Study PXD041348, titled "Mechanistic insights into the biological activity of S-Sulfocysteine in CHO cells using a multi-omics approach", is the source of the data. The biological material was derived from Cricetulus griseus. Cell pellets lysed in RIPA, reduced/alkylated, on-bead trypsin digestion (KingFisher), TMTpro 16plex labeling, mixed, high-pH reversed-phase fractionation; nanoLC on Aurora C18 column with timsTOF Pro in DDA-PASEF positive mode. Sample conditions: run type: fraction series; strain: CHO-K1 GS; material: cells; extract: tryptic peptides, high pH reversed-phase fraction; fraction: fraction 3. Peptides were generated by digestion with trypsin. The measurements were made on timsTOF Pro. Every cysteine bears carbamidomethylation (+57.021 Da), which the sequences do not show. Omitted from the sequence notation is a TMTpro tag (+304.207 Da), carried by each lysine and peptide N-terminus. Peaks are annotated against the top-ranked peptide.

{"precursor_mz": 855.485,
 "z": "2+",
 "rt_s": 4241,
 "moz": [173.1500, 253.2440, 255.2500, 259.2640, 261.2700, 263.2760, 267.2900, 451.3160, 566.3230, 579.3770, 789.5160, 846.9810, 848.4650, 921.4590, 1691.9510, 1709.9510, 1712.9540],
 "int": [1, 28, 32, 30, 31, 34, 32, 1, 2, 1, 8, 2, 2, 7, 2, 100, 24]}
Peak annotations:
  451.3160 y1
  579.3770 y2
  789.5160 y4
  846.9810 parent-NH3++
  921.4590 b6
Best match: QSGQTDPLQK
Confidence: probable, 90%
Elemental formula: C61[13C]14H126N16[15N]4O24; Calculated mass: 1708.9605 Da; Matched intensity: 6%; Stretches of unproven order: Q1-D6, P7-L8